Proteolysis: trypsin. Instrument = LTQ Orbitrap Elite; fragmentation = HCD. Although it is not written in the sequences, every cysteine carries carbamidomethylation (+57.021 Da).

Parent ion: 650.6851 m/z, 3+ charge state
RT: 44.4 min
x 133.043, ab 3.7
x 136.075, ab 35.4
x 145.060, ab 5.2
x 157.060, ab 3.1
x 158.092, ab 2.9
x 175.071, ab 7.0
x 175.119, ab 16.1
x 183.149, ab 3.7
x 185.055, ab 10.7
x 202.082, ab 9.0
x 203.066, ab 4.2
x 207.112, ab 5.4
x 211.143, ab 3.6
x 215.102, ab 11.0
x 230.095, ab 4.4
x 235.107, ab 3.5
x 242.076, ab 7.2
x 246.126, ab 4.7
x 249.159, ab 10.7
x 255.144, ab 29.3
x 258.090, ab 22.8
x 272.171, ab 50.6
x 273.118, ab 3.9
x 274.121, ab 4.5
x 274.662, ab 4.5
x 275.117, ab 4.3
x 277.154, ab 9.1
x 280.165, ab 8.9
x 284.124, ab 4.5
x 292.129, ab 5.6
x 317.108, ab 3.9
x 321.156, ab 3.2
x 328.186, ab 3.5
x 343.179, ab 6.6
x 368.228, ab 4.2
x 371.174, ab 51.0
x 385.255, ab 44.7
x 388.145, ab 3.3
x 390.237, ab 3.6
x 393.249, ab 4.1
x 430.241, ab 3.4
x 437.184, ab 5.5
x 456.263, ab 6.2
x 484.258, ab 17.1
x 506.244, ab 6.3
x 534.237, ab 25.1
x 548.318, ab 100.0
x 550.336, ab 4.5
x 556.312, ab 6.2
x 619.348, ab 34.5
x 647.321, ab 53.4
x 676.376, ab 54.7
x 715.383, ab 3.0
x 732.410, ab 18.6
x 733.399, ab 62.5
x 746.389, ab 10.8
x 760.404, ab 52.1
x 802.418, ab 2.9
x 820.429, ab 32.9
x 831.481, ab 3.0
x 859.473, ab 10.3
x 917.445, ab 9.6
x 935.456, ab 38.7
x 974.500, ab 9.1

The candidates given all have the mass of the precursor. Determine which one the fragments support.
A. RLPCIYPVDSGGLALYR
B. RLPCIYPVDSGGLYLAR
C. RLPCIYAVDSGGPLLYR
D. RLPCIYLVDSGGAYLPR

RLPCIYLVDSGGAYLPR, labeled D.

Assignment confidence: 90%
Labelled peaks: 548.318 is y4; 733.399 is y7; 676.376 is y6; 647.321 is y12-NH3²⁺; 371.174 is LPC internal; 272.171 is y2; 385.255 is y3; 935.456 is y9; 136.075 is imm. Y; 820.429 is y8; 255.144 is y2-NH3; 534.237 is PCIY internal; 258.090 is PC internal; 484.258 is LPCI internal; 175.119 is y1; 215.102 is VD internal; 746.389 is PCIYLV internal; 249.159 is IY-CO internal; 185.055 is DS-H2O internal; 917.445 is y9-H2O; 277.154 is IY internal; 202.082 is SGG internal; 175.071 is DS-CO internal; 292.129 is GAY internal; 437.184 is CIY internal; 207.112 is AY-CO internal; 145.060 is SG internal; 246.126 is CI-CO internal; 274.121 is CI internal; 274.662 is y4²⁺; 230.095 is PC-CO internal; 368.228 is y3-NH3; 203.066 is DS internal; 273.118 is SGGA internal; 317.108 is DSGG internal; 133.043 is imm. C(cam); 183.149 is LP-CO internal; 390.237 is IYL internal; 211.143 is LP internal; 235.107 is AY internal; 328.186 is LVD internal; 158.092 is y1-NH3; 802.418 is y8-H2O